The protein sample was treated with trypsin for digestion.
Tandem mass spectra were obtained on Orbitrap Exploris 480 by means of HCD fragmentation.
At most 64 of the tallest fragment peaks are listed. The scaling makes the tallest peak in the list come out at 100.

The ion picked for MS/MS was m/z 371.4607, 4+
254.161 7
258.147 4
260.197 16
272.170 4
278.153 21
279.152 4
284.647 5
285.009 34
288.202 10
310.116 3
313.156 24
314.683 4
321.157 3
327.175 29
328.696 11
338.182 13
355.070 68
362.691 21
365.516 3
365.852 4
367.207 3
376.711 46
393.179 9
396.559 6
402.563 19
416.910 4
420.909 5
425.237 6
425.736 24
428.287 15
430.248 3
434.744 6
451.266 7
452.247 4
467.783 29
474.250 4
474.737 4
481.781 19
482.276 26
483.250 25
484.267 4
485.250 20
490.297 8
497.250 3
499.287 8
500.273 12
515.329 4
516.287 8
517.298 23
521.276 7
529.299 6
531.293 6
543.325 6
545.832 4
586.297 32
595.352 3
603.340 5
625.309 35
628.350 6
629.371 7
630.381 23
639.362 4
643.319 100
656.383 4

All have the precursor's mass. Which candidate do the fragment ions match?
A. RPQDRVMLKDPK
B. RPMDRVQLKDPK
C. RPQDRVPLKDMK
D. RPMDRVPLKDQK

Choice C, RPQDRVPLKDMK.

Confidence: 0.99
Matched peaks: 278.153 -> y(2) +MK | 393.179 -> y(3) +D | 521.276 -> y(4) +K | 254.161 -> b(2) +RP | 497.250 -> b(4) +QD | 327.175 -> b(5)++ +R | 376.711 -> b(6)++ +V | 425.237 -> b(7)++ +P | 481.781 -> b(8)++ +L | 545.832 -> b(9)++ +K | 603.340 -> b(10)++ +D | 402.563 -> b(10)+++ | 367.207 -> precursor-NH3++++